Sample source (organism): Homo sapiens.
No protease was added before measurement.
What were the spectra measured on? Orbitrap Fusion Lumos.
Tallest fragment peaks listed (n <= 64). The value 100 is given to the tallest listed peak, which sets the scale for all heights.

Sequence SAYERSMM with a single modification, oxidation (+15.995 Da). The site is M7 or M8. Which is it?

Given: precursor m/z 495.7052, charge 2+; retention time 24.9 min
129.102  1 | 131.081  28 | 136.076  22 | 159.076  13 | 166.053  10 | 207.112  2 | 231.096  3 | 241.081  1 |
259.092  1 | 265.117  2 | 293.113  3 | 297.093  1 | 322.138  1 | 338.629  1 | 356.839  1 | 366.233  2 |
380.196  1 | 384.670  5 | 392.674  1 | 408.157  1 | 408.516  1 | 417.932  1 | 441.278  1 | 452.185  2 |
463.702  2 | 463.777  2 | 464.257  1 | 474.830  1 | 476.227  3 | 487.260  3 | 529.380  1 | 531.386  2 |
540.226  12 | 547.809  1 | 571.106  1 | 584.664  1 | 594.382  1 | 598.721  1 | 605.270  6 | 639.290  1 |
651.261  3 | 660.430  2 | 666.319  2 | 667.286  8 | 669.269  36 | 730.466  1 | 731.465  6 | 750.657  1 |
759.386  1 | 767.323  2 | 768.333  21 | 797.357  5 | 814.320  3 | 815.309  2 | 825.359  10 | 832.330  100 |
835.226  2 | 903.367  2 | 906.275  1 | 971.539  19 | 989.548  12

With the modification on M8 there is a fit to y1 at 166.053 and b7 at 825.359; with it on M7 there is not. The peptide is SAYERSMM(+15.99), with the modification on M8.

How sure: 99%
Labelled peaks: 131.081 is a2 | 136.076 is Y immonium | 159.076 is b2 | 166.053 is y1 | 265.117 is int YE-CO | 293.113 is int YE | 297.093 is y2 | 322.138 is b3 | 408.157 is y6-NH3 2+ | 452.185 is y7 2+ | 463.702 is p-CH4SO 2+ | 476.227 is y4-CH4SO | 540.226 is y4 | 605.270 is y5-CH4SO | 651.261 is y5-H2O | 669.269 is y5 | 768.333 is y6-CH4SO | 797.357 is a7 | 814.320 is y6-H2O | 815.309 is y6-NH3 | 825.359 is b7 | 832.330 is y6 | 903.367 is y7